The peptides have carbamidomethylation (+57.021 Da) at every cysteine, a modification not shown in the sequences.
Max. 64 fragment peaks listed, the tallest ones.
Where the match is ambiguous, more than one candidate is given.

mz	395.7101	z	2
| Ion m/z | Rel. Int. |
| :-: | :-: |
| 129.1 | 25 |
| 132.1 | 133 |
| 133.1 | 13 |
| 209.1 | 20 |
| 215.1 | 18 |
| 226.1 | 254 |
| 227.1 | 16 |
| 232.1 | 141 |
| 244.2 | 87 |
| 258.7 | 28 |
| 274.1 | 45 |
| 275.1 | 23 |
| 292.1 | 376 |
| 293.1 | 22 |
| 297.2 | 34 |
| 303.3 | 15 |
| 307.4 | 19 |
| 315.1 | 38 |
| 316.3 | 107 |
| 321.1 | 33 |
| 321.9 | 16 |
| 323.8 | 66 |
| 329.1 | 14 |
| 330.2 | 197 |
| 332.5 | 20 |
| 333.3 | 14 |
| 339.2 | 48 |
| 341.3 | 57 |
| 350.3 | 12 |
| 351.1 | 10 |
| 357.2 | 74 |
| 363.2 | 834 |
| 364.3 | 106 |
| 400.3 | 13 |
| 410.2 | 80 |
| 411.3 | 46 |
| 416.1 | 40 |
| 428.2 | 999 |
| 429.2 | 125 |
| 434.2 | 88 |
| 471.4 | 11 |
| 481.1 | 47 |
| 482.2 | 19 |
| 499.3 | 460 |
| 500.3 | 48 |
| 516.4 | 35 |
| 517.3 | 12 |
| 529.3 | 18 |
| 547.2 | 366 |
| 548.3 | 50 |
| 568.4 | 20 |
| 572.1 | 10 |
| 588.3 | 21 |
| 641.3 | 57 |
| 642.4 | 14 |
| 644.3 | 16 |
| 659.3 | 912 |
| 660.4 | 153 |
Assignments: 428.2 b4 | 659.3 b6 | 363.2 y3 | 499.3 b5 | 292.1 y2 | 547.2 y5 | 226.1 b2-18 | 330.2 b6^2 | 660.4 b6 isotope | 132.1 y1 | 429.2 b4 isotope | 364.3 y3 isotope | 434.2 y4 | 244.2 b2 | 410.2 b4-18 | 357.2 b3 | 641.3 b6-18 | 548.3 y5 isotope | 339.2 b3-18 | 500.3 b5 isotope | 274.1 y2-18 | 416.1 y4-18 | 642.4 b6-18 isotope
Best hit: DKLAACL, 0.99
PTMs: only the fixed ones
Backbone bonds with an ion: 5 of 6
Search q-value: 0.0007
Protein's organism: Homo sapiens
Measured neutral mass: 789.406 Da

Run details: Organism of origin: Homo sapiens. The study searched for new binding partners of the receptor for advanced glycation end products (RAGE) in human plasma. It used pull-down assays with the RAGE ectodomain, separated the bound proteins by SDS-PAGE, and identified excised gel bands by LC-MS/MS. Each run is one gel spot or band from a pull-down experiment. Protease: trypsin. Instrument = LTQ Orbitrap; fragmentation = CID. MS2 resolution: low (0.5 m/z tolerance).